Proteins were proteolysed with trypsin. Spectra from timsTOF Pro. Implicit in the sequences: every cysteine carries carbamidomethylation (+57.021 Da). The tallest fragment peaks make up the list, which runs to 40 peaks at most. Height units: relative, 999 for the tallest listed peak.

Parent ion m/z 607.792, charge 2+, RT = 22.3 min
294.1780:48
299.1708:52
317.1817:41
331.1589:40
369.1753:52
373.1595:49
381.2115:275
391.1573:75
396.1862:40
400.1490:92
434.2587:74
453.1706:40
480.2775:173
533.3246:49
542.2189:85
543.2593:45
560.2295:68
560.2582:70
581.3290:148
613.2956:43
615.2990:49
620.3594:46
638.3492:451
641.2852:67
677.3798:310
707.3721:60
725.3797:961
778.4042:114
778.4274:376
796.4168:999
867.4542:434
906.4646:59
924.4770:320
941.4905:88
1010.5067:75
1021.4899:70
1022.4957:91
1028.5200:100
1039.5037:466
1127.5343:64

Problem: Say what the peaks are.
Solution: 434.2587 is y4+; 533.3246 is y5+; 620.3594 is y6+; 677.3798 is y7+; 778.4274 is y8+; 941.4905 is y9+; 1028.5200 is y10+; 1010.5067 is y10-H2O+; 331.1589 is GSVS internal

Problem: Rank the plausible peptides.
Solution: GESYTGSVSVTK
Match confidence: 0.90

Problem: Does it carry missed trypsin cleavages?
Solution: None were missed.